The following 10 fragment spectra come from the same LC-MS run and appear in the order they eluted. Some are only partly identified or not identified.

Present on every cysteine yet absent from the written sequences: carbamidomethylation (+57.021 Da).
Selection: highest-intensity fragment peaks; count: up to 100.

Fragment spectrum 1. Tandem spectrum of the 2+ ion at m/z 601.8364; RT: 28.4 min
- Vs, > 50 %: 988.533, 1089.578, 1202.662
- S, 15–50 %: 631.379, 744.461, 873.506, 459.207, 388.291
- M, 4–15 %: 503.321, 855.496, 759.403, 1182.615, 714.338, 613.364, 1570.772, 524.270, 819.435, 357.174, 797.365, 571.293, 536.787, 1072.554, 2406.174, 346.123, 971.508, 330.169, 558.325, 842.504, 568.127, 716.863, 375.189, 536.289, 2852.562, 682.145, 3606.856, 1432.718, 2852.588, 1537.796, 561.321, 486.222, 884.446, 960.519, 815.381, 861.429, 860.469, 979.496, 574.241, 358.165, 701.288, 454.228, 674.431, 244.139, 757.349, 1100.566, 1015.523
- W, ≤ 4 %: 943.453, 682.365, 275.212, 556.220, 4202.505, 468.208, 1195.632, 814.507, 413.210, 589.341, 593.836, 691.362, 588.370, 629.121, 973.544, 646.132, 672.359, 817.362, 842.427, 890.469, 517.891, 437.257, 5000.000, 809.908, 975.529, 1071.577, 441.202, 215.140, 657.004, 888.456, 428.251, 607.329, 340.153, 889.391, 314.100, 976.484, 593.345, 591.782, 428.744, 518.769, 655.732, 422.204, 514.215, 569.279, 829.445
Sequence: LTDELQDLKK, probability 99%
Error: +2.4 ppm; Share of listed intensity explained: 62%
Marked peaks:
988.533 y8
1089.578 y9
1202.662 parent
631.379 y5
744.461 y6
873.506 y7
459.207 b4
388.291 y3
503.321 y4
855.496 y7-H2O
613.364 y5-H2O
797.365 b7-H2O
536.787 y9-NH3 2+
1072.554 y9-NH3
346.123 internal-TDE
971.508 y8-NH3
330.169 b3
536.289 y9-H2O 2+
486.222 internal-DELQ
815.381 b7
358.165 internal-DEL
275.212 y2
437.257 y7 2+
1071.577 y9-H2O
441.202 b4-H2O
215.140 b2
428.251 y7-H2O 2+
340.153 internal-DEL-H2O
428.744 y7-NH3 2+

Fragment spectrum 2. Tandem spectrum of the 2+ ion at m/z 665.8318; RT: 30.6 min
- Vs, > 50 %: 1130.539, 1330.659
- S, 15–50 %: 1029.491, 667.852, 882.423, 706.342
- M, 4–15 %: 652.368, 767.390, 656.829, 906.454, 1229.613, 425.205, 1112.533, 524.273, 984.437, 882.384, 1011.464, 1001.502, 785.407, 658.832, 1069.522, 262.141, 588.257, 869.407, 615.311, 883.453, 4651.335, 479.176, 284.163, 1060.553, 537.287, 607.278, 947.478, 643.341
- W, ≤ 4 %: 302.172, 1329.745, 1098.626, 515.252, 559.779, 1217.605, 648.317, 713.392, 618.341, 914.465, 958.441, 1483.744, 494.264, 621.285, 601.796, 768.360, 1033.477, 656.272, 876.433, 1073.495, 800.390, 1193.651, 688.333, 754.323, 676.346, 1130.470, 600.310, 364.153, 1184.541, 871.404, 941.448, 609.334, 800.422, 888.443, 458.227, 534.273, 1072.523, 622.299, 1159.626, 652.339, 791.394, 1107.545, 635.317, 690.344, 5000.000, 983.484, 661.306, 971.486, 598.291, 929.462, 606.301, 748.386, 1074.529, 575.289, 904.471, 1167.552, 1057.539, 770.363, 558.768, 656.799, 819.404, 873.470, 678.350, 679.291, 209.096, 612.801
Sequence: TVTFDDKVYDK, probability 99%
Error: +2.9 ppm; Share of listed intensity explained: 58%
Marked peaks:
1130.539 y9
1330.659 parent
1029.491 y8
882.423 y7
652.368 y5
767.390 y6
656.829 parent-H2O 2+
906.454 b8
1229.613 y10
425.205 y3
1112.533 y9-H2O
524.273 y4
1069.522 b9
262.141 y2
615.311 y10 2+
479.176 internal-TFDD
284.163 b3-H2O
302.172 b3
515.252 y8 2+
364.153 internal-TFD
1184.541 b10
888.443 b8-H2O
458.227 internal-DDKV
606.301 y10-H2O 2+
679.291 b6

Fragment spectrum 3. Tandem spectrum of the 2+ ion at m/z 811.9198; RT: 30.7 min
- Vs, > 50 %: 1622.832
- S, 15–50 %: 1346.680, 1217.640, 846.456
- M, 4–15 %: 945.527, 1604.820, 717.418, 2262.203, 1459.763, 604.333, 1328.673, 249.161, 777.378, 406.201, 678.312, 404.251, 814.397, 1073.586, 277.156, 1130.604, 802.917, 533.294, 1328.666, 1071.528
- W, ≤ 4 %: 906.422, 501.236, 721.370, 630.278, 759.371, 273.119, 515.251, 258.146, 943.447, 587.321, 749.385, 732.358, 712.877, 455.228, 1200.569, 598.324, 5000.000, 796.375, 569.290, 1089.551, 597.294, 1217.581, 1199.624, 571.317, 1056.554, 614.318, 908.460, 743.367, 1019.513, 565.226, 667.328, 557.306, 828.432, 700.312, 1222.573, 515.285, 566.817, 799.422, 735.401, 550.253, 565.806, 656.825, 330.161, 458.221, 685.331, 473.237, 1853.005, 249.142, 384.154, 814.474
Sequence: YLESGQVELAEKEK, probability 99%
Error: +3.2 ppm; Share of listed intensity explained: 77%
Marked peaks:
1622.832 parent
1346.680 y12
1217.640 y11
846.456 y7
945.527 y8
717.418 y6
1459.763 y13
604.333 y5
1328.673 y12-H2O
249.161 a2
777.378 b7
406.201 b3
678.312 b6
404.251 y3
1073.586 y9
277.156 b2
1130.604 y10
802.917 parent-H2O 2+
533.294 y4
906.422 b8
759.371 b7-H2O
273.119 internal-SGQ
258.146 y2-H2O
749.385 a7
1199.624 y11-H2O
1056.554 y9-NH3
1019.513 b9
515.285 y4-H2O
550.253 b5
565.806 y10 2+

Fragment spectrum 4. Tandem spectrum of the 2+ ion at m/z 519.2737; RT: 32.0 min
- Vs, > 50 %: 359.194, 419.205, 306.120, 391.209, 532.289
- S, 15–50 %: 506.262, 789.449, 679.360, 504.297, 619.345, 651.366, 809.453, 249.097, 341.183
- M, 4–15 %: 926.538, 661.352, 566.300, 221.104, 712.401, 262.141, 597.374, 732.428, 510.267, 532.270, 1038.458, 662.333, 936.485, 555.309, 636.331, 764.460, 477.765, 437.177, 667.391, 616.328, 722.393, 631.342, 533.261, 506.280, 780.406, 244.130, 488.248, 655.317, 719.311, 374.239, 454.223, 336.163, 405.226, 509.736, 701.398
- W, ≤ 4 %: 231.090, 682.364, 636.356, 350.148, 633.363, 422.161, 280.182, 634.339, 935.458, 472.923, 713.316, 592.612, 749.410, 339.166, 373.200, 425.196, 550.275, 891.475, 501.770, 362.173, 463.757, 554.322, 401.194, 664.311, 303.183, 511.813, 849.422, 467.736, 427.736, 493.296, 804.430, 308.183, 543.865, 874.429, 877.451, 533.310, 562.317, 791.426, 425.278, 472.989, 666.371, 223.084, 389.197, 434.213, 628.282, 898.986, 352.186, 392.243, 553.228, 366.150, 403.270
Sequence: [-17.0265]-QHGLLFPDK, probability 99%
Error: -1.3 ppm; Share of listed intensity explained: 67%
Marked peaks:
359.194 y3
419.205 b4
306.120 b3
391.209 a4
532.289 b5
506.262 y4
789.449 y7
679.360 b6
504.297 a5
619.345 y5
651.366 a6
249.097 b2
341.183 y3-H2O
661.352 b6-H2O
221.104 a2
262.141 y2
732.428 y6
510.267 parent-H2O 2+
662.333 b6-NH3
244.130 y2-H2O
488.248 y4-H2O
231.090 b2-H2O
463.757 y8 2+
401.194 b4-H2O

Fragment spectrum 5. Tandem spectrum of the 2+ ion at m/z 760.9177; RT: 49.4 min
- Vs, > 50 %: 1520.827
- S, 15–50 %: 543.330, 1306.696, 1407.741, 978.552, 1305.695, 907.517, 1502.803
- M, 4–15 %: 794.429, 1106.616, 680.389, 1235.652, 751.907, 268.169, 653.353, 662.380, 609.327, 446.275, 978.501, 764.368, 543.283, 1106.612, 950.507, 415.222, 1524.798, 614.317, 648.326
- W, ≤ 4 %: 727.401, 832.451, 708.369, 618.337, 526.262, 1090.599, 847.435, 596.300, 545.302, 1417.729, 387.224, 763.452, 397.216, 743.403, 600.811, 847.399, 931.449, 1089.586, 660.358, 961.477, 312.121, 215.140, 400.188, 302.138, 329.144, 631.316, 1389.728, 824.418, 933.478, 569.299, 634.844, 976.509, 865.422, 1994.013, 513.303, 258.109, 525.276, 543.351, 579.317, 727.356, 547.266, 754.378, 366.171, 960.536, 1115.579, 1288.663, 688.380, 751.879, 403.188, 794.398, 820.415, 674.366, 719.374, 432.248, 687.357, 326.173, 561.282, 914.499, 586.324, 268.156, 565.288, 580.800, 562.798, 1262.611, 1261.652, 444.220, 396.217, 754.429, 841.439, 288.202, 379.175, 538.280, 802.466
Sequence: LTAEQALNHPWLK, probability 99%
Error: +4.0 ppm; Share of listed intensity explained: 67%
Marked peaks:
1520.827 parent
543.330 y4
1306.696 y11
1407.741 y12
978.552 y8
907.517 y7
794.429 y6
680.389 y5
1235.652 y10
751.907 parent-H2O 2+
268.169 b3-H2O
609.327 y10-H2O 2+
446.275 y3
978.501 b9
543.283 b5
1106.612 y9
950.507 a9
415.222 b4
614.317 b6
727.401 b7
618.337 y10 2+
596.300 b6-H2O
545.302 y9-NH3 2+
387.224 a4
1089.586 y9-NH3
961.477 b9-NH3
215.140 b2
302.138 internal-TAE
329.144 internal-AEQ
631.316 b11 2+
1389.728 y12-H2O
824.418 b8-NH3
258.109 internal-EQ
525.276 b5-H2O
586.324 a6
1261.652 b11
841.439 b8
538.280 b10 2+

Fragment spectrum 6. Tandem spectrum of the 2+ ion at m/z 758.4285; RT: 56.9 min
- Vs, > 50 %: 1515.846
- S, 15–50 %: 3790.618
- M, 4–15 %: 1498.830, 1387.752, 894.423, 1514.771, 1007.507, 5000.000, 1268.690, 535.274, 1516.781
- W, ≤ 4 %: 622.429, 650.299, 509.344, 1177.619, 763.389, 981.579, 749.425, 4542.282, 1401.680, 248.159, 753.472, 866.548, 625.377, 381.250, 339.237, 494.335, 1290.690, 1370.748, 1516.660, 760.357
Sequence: KPLGLLMIDATDTK, probability 99%
Error: +3.1 ppm; Share of listed intensity explained: 71%
Marked peaks:
1515.846 parent
1387.752 y13
894.423 y8
1007.507 y9
1268.690 b12
535.274 y5
622.429 b6
650.299 y6
509.344 b5
1177.619 y11
763.389 y7
981.579 b9
749.425 parent-H2O 2+
248.159 y2
753.472 b7
866.548 b8
625.377 internal-PLGLLM
381.250 internal-PLGL
339.237 b3
494.335 internal-PLGLL
1290.690 y12

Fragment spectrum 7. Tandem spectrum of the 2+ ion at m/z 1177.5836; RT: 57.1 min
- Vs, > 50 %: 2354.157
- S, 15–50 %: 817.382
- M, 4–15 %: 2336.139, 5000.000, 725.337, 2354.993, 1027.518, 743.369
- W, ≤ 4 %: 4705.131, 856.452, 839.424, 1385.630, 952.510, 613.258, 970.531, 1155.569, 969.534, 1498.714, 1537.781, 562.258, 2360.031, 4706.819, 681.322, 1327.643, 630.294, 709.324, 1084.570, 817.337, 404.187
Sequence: QTTNANIIIDDQPIPTGTGGGDR, probability 90%
Error: +0.7 ppm; Share of listed intensity explained: 77%
Marked peaks:
2354.157 parent
817.382 y9
1027.518 y11
743.369 b7
856.452 b8
839.424 b8-NH3
1385.630 y14
952.510 b9-NH3
613.258 b6-NH3
1155.569 y12
969.534 b9
1498.714 y15
1537.781 b14
562.258 y6
1327.643 b12
630.294 b6
1084.570 b10
404.187 y4

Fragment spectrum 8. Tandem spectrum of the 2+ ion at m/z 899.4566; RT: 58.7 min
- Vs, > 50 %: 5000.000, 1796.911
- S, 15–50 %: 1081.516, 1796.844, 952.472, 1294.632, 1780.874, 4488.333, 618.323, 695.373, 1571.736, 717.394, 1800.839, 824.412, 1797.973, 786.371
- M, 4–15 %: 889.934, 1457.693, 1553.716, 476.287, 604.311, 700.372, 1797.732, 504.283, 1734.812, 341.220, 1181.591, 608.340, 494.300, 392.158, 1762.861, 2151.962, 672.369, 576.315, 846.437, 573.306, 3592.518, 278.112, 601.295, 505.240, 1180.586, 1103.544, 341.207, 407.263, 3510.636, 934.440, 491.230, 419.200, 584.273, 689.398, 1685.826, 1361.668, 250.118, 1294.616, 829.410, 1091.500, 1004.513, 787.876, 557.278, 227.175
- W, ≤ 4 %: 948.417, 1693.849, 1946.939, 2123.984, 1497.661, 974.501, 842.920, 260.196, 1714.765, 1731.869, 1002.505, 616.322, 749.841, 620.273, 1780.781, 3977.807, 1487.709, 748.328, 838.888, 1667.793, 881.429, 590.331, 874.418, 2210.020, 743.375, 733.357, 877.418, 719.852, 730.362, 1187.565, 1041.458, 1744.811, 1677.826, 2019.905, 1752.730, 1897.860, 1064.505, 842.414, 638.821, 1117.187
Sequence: IINYNVEQESNSFLK, probability 99%
Error: +2.3 ppm; Share of listed intensity explained: 42%
Marked peaks:
1081.516 y9
952.472 y8
1294.632 y11
618.323 b5
695.373 y6
1571.736 y13
717.394 b6
824.412 y7
786.371 y13 2+
1457.693 y12
1553.716 y13-H2O
476.287 y4-H2O
700.372 b6-NH3
504.283 b4
341.220 b3
1181.591 y10 isotope
608.340 y5
494.300 y4
392.158 internal-NYN
846.437 b7
601.295 b5-NH3
505.240 internal-INYN
1180.586 y10
1103.544 b9
407.263 y3
491.230 internal-NYNV
689.398 a6
829.410 b7-NH3
227.175 b2
974.501 b8
842.920 y14 2+
260.196 y2
1667.793 y14-NH3
590.331 y5-H2O
1064.505 y9-NH3
638.821 y11-H2O 2+

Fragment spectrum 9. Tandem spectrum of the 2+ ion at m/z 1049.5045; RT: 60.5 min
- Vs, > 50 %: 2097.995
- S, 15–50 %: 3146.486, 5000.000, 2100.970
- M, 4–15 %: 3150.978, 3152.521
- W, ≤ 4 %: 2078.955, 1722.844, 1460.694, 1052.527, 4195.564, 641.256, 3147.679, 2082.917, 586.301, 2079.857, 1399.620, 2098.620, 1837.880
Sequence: NFNPLLGETYECIREDK, probability 60%; or another sequence or form, probability 40%
Marked peaks:
2097.995 parent
1722.844 y14
586.301 b5
1399.620 y11

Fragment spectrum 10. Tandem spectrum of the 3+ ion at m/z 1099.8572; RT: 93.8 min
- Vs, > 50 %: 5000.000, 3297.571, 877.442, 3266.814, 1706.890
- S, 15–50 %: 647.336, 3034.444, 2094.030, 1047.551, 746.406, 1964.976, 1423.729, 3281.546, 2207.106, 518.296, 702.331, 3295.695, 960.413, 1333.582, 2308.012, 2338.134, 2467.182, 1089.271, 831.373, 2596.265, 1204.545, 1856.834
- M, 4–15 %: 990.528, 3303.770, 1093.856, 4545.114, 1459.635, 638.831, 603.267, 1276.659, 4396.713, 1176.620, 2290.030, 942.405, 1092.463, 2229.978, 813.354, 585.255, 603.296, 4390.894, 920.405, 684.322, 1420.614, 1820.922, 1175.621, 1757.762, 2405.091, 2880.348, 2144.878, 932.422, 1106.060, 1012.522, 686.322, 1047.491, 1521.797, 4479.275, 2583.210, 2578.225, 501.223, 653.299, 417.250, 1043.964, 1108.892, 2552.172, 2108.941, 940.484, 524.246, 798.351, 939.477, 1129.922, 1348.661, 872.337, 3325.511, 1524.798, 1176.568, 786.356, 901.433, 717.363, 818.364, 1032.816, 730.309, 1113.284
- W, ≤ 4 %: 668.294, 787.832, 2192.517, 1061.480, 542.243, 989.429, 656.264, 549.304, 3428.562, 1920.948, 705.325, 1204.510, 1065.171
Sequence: SVTEGEVEEMLESGNP[+15.9949]AVFTQGIMVETAQAK, probability 99%
Error: +2.1 ppm; Share of listed intensity explained: 58%
Marked peaks:
3297.571 parent
877.442 y8
1706.890 y16
647.336 y6
2094.030 y20
1047.551 y10
746.406 y7
1964.976 y19
1423.729 y13
2207.106 y21
518.296 y5
702.331 b7
960.413 b9
1333.582 b12
2308.012 b22
2338.134 y22
2467.182 y23
831.373 b8
1204.545 b11
1856.834 b18-H2O
990.528 y9
1093.856 parent-H2O 3+
1459.635 b14-H2O
638.831 y12 2+
603.267 b6
1276.659 y12
1176.620 y11 isotope
2290.030 b22-H2O
942.405 b9-H2O
813.354 b8-H2O
585.255 b6-H2O
684.322 b7-H2O
1420.614 b13
1820.922 y17
1175.621 y11
1757.762 b17-H2O
932.422 a9
2578.225 y24-H2O
417.250 y4
2552.172 b24
939.477 y18 2+

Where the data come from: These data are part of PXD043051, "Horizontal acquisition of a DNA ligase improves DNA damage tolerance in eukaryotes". Sampled organism(s): Adineta vaga. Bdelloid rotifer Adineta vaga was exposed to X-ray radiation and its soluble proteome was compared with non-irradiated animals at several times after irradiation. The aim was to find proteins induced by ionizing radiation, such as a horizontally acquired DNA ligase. Sample details: material: whole animal soluble protein extract. enzyme=trypsin. Source instrument: timsTOF Pro.